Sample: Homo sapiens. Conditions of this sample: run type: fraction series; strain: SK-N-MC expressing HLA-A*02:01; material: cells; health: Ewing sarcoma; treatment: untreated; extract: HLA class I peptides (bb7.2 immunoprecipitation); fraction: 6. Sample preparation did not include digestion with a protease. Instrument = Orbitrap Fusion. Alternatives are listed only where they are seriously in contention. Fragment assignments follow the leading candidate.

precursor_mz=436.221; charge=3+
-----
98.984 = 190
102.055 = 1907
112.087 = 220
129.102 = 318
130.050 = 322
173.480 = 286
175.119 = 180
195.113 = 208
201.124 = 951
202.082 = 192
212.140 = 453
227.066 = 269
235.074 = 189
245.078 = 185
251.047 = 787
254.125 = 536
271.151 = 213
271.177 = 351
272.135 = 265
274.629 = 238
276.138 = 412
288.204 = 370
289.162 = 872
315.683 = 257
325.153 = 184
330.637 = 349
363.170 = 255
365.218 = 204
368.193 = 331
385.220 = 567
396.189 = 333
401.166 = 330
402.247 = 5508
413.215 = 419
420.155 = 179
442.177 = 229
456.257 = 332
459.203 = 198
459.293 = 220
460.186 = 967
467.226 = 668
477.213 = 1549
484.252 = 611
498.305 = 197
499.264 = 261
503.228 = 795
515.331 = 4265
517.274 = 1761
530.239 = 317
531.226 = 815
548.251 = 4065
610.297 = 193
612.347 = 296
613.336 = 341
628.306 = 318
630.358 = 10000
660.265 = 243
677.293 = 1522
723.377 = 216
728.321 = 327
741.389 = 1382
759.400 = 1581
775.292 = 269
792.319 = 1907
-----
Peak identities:
imm E: 102.055
imm R-17: 112.087
int. SN: 202.082
b2-64: 212.140
int. ED-18: 227.066
int. M[+15.9949]S: 235.074
int. ED: 245.078
int. NR: 271.151
y2-17: 271.177
b5(2+): 274.629
b2: 276.138
y2: 288.204
y5(2+): 315.683
b6-17(2+): 330.637
b3: 363.170
y3-17: 385.220
y3: 402.247
b4-64: 413.215
int. M[+15.9949]SNA: 420.155
b4-18: 459.203
b4-17: 460.186
b4: 477.213
b5-64: 484.252
y4-17: 498.305
int. DLNR: 499.264
y4: 515.331
b5-18: 530.239
b5-17: 531.226
b5: 548.251
y5-18: 612.347
y5-17: 613.336
y5: 630.358
b6-17: 660.265
b6: 677.293
b7-64: 728.321
y6-18: 741.389
y6: 759.400
b7-17: 775.292
b7: 792.319
Interpretation: KM[+15.9949]SNAEDLNRL
Match probability: 0.99
Formula: C52H91N17O20S
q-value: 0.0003
Organism: Homo sapiens
Measured neutral mass: 1305.641 Da
Order not shown by the fragments: K1-M2, R10-L11